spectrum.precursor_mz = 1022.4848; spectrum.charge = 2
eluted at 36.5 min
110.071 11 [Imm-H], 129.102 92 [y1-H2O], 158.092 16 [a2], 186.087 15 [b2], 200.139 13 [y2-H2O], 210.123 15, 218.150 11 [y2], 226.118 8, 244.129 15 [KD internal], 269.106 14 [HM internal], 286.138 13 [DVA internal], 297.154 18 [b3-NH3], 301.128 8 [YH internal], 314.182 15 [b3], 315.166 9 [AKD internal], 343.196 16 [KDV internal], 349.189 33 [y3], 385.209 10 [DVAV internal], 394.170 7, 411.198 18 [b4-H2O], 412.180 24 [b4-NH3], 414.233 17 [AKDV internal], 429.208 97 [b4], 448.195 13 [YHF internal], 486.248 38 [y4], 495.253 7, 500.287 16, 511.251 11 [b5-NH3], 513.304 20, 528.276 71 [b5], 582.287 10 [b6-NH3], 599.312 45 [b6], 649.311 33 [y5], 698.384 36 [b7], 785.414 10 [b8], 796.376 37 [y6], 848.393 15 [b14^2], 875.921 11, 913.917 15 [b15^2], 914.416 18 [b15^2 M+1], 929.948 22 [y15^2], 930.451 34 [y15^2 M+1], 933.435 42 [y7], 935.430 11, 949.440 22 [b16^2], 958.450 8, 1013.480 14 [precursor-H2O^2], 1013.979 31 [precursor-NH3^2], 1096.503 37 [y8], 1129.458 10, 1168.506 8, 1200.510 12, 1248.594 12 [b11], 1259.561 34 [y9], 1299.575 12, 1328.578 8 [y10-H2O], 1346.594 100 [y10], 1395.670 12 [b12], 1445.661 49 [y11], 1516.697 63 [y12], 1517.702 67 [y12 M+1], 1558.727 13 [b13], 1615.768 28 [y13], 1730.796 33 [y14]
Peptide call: NAKDVAVSYYHFYHMAK
Certainty: almost certain
Mods: none | Elemental formula: C95H134N24O25S | Mass error: -6.0 ppm | Bonds covered: 15 of 16

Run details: The biological material was derived from Homo sapiens. Digestion was done with trypsin. Peptide fragmentation: HCD.